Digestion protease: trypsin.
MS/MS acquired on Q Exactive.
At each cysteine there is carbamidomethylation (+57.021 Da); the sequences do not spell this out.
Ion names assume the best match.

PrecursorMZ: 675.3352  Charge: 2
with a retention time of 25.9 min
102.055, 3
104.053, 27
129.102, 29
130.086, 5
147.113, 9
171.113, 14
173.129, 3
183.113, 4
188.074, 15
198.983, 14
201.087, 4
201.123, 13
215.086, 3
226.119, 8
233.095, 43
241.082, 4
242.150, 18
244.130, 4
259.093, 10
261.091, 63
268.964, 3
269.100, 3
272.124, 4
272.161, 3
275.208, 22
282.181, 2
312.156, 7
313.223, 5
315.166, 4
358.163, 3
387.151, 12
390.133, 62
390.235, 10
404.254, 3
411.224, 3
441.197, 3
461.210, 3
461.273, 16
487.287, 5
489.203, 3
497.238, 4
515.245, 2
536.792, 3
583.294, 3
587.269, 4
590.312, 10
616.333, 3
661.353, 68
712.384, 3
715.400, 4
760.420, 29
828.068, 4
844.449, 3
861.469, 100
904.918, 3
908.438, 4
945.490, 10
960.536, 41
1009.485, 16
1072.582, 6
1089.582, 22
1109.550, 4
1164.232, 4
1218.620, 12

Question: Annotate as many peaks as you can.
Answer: 147.113 is y1; 275.208 is y2; 390.235 is y3; 461.273 is y4; 590.312 is y5; 661.353 is y6; 760.420 is y7; 861.469 is y8; 960.536 is y9; 1089.582 is y10; 1218.620 is y11; 261.091 is b2; 390.133 is b3; 489.203 is b4; 129.102 is y1-18; 130.086 is y1-17; 844.449 is y8-17; 233.095 is a2; 461.210 is a4; 171.113 is int(VA); 173.129 is int(VT-28); 183.113 is int(VT-18); 201.087 is int(AE); 201.123 is int(VT); 241.082 is int(EE-18); 244.130 is int(DK); 259.093 is int(EE); 272.124 is int(AEA); 272.161 is int(TVA); 315.166 is int(ADK); 358.163 is int(EEV); 387.151 is int(AEAD); 102.055 is Imm-E; 104.053 is Imm-M

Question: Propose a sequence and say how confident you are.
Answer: MEEVTVAEADKK
Estimated probability: 0.99

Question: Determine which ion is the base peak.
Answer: mz=861.469; ion=y8; description=the last 8 residues (TVAEADKK), charge 1+

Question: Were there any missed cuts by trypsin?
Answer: Missed cleavages: 1; C-terminal to K11.

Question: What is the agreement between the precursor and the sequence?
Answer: m/z (calc) = 675.3345; error = +1.0 ppm.

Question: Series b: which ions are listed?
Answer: b2, b3 and b4.